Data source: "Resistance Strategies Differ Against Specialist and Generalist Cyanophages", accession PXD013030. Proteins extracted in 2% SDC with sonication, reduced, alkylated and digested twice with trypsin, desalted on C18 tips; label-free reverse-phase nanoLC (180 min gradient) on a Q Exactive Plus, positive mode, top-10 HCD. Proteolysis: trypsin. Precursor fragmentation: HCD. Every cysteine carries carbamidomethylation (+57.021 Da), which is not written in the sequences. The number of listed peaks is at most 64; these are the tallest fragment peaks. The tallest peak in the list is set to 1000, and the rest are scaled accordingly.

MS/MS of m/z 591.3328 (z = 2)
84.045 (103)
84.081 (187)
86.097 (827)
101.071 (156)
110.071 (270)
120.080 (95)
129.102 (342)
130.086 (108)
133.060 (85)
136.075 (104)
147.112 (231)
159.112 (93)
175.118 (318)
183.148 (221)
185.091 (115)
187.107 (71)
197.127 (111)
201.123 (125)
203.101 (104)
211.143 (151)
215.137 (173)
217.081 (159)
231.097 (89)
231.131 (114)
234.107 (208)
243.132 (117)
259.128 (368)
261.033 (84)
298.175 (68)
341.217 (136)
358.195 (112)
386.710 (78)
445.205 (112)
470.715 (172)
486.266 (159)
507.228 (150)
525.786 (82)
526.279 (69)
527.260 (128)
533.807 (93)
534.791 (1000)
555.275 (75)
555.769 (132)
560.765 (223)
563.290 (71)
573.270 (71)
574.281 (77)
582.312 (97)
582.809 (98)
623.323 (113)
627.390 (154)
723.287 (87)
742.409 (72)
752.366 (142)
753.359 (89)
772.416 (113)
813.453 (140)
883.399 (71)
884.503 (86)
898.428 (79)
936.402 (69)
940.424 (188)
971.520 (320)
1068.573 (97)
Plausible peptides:
* LPSAADNRPLK (99%)
Formula: C51H88N16O16 | Mass error: -4.5 ppm | Intensity explained: 42% | Observed mass: 1180.651 Da | Order not shown by the fragments: A5-D6, N7-L10
Peak labels: 147.112 y(1) +K | 627.390 y(5) | 813.453 y(7) +AD | 971.520 y(9) +SA | 486.266 y(9)++ | 1068.573 y(10) +P | 534.791 y(10)++ | 211.143 b(2) +LP | 298.175 b(3) +S | 555.275 b(6) +AAD | 129.102 y(1)-H2O | 130.086 y(1)-NH3 | 525.786 y(10)-H2O++ | 526.279 y(10)-NH3++ | 183.148 a(2) | 84.081 imm(K-NH3) | 86.097 imm(L/I)